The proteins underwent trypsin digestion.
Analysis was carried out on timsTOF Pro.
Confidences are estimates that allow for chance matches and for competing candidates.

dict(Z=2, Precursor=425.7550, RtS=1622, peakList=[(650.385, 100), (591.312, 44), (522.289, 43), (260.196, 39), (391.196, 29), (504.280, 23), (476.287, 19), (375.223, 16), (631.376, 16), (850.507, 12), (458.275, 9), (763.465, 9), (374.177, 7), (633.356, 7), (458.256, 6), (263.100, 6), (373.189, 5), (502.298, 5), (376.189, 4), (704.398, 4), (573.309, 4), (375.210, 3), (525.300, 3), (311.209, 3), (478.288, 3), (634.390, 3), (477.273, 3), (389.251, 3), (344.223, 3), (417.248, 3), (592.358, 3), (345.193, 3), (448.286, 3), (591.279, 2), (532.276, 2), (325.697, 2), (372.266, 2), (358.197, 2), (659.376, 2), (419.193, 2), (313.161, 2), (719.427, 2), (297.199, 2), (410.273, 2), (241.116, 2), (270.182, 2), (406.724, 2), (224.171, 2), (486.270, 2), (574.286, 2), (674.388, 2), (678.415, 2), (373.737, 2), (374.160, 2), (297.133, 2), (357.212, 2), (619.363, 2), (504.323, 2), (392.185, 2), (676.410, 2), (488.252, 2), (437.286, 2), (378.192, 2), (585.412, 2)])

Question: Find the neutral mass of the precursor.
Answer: It is 849.495 Da, since (m/z − 1.00728) × 2 gives that value.

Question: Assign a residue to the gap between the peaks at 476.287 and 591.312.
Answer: The gap is 115.025, which matches aspartate (D), residue mass 115.027.

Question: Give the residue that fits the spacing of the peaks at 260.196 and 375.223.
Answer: The gap amounts to 115.027; the matching residue is aspartate (D) at residue mass 115.027.

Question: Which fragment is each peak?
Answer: 260.196 -> y2 +LK; 375.223 -> y3 +D; 522.289 -> y4 +F; 650.385 -> y5 +K; 325.697 -> y5 2+; 763.465 -> y6 +L; 476.287 -> b4; 591.312 -> b5 +D; 704.398 -> b6 +L; 357.212 -> y3-H2O; 358.197 -> y3-NH3; 504.280 -> y4-H2O; 633.356 -> y5-NH3; 311.209 -> b3-H2O; 458.275 -> b4-H2O; 573.309 -> b5-H2O; 574.286 -> b5-NH3; 263.100 -> int FD; 376.189 -> int FDL; 389.251 -> int LKF; 391.196 -> int KFD

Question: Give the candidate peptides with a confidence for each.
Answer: SLKFDLK
ID confidence: 99%